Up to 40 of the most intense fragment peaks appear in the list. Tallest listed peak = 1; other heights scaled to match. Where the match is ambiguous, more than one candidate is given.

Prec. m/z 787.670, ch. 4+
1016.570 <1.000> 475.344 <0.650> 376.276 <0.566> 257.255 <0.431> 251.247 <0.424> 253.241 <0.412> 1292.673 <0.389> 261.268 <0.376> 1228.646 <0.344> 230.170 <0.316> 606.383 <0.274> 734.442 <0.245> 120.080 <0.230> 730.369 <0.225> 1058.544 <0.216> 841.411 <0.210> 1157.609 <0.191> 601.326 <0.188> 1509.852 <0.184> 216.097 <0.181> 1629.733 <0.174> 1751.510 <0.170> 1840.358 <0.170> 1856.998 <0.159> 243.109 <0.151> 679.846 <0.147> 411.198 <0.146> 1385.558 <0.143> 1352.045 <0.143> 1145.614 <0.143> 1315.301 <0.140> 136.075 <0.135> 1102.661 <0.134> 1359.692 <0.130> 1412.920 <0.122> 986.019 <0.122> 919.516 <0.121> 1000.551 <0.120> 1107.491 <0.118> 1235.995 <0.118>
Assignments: 376.276 is y(1), 475.344 is y(2), 606.383 is y(3), 734.442 is y(4), 919.516 is y(6), 1016.570 is y(7), 1145.614 is y(8), 1292.673 is y(9), 601.326 is b(3), 730.369 is b(4), 1058.544 is b(7), 1157.609 is b(8), 1228.646 is b(9), 216.097 is int TN, 243.109 is int NQ, 411.198 is int PANQ, 120.080 is Imm-F, 136.075 is Imm-Y, 230.170 is whole tag
Candidate: [+229.1629]-AYHEQLSVAEITNAVFEPANQMVK[+229.1629]
ID confidence: almost certain, 99%
Modified residues: a TMT 6/10/11-plex tag on the N-terminus and a TMT 6/10/11-plex tag on K24; Elemental formula: C135[13C]8H225N33[15N]2O42S; Calculated monoisotopic mass: 3146.6476 Da; Intensity explained: 58%; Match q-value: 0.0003; Measured neutral mass: 3146.651 Da

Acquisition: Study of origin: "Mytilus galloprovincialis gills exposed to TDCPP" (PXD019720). The biological source of the sample is Mytilus galloprovincialis. The digestion used trypsin. The instrument used was LTQ Orbitrap Elite.